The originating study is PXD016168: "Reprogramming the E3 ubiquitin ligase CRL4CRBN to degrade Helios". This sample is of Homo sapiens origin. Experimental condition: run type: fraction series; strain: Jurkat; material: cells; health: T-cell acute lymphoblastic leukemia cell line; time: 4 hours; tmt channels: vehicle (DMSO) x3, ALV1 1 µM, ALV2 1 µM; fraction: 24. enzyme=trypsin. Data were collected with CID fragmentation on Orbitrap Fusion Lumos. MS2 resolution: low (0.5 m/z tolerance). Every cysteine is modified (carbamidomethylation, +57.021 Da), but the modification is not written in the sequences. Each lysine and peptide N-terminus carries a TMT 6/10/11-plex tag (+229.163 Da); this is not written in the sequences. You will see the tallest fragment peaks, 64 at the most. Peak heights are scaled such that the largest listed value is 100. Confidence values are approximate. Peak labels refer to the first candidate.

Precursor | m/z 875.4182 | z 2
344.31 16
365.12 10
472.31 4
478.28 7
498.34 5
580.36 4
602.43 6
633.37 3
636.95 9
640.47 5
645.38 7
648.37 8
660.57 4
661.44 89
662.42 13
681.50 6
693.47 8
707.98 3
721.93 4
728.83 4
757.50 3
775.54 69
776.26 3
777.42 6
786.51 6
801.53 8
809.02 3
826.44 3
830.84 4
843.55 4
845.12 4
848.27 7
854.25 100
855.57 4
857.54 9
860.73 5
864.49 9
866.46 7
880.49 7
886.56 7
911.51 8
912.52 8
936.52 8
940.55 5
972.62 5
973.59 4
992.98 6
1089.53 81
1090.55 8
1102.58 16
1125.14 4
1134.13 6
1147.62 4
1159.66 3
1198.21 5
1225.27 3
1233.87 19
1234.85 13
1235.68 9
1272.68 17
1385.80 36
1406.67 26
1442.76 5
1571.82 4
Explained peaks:
  344.31 b1
  365.12 y3
  478.28 y4
  498.34 b3
  633.37 a4
  648.37 y6
  661.44 b4
  662.42 b4 isotope
  777.42 y7
  864.49 y8
  866.46 parent-18^2+
  886.56 b6
  973.59 b7
  1089.53 y10
  1090.55 y10 isotope
  1102.58 b8
  1159.66 b9
  1272.68 b10
  1385.80 b11
  1406.67 y13
  1442.76 b12
  1571.82 b13
Best candidate: NPGYPQSEGLLGEC
Probability correct: 99%
Mods: only the fixed ones; Calculated mass: 1748.8242 Da; Precursor mass error: -1.4 ppm; Matched intensity: 48%; Bond coverage: 11 of 13; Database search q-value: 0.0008; Protein: Endophilin-A2 (SH3GL1, Q99961); Protein's organism: Homo sapiens; Observed mass: 1748.822 Da; Specificity: one end was not made by the enzyme; Order not shown by the fragments: P2-G3, P5-Q6